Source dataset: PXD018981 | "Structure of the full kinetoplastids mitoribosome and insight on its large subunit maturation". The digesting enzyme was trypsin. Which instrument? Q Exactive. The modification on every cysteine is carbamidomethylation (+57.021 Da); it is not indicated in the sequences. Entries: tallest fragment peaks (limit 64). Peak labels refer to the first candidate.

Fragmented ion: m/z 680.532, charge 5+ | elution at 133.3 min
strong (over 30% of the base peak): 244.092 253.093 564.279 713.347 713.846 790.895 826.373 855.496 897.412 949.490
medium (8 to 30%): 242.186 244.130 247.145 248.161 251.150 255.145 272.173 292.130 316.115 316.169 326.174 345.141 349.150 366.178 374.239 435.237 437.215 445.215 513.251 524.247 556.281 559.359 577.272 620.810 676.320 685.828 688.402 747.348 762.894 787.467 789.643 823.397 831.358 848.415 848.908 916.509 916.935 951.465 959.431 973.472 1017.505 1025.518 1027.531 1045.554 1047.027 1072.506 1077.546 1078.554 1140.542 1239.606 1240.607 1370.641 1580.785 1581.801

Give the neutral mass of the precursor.
In daltons, 3397.624, from (m/z − 1.00728) × 5.

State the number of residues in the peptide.
29 residues long.

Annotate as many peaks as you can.
272.173 y2 +PR; 435.237 y3 +Y; 564.279 y4 +E; 826.373 y6 +FD; 897.412 y7 +A; 1025.518 y8 +K; 513.251 y8^2; 1140.542 y9 +D; 1239.606 y10 +V; 1370.641 y11 +M; 685.828 y11^2; 1580.785 y13 +PL; 790.895 y13^2; 848.415 y14^2 +D; 916.935 y15^2 +H; 973.472 y16^2 +L; 1047.027 y17^2 +F; 951.465 y23^3; 244.092 b3 +AGD; 345.141 b4 +T; 831.358 b8; 959.431 b9 +Q; 1072.506 b10 +L; 255.145 y2-17; 244.130 int. DK; 251.150 int. LH; 253.093 int. HD; 326.174 int. DPL; 366.178 int. LHD; 556.281 int. PLMVD; 1240.607 y10 iso1; 1581.801 y13 iso1

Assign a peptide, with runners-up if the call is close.
AGDTDSRQQLAYFLHDPLMVDKAFDEYPR
Estimated confidence: 99%

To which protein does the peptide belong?
50s ribosomal protein L17, putative (LtaPh_1601600, A0A640KIQ7, Leishmania tarentolae), residues 187 to 215.

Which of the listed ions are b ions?
b3, b4, b8, b9 and b10.

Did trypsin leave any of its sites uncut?
n = 2; after R7 and K22.